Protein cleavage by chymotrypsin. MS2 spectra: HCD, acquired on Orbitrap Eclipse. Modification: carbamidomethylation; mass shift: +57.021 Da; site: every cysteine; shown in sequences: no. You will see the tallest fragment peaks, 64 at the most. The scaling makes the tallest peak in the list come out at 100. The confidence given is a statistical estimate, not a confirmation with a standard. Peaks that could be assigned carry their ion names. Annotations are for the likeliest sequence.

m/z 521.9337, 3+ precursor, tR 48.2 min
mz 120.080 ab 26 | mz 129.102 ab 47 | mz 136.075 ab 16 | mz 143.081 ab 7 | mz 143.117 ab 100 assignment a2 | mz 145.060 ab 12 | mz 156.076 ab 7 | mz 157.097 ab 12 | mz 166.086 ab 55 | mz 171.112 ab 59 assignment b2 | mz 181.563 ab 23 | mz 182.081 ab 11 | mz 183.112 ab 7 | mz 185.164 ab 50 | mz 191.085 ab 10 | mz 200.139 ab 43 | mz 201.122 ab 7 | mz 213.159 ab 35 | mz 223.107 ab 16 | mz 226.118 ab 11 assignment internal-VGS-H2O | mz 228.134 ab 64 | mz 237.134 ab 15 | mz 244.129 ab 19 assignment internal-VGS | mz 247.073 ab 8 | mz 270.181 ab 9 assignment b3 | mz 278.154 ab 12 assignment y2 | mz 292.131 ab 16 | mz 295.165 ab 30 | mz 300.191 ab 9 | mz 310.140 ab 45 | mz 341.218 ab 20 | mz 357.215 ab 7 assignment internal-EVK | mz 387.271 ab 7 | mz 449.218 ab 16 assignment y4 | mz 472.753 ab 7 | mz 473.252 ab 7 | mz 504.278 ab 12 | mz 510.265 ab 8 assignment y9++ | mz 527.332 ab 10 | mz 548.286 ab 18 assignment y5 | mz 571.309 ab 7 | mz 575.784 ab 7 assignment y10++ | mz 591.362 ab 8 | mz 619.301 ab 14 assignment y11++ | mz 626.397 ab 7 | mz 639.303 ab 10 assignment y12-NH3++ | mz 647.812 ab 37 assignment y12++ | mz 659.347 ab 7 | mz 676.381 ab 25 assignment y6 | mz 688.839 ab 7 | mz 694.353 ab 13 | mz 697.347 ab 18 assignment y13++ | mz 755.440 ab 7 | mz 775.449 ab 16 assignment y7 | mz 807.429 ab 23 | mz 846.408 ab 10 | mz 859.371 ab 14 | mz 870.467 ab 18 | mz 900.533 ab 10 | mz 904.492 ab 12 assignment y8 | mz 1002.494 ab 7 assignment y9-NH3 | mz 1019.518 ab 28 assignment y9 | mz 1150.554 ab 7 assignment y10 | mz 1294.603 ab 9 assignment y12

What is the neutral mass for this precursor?
It comes to 1562.779 Da, via (m/z − 1.00728) × 3.

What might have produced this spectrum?
AVVGSMDEVKVGNKM
Confidence in the match: very strong, 99%
Close rivals: none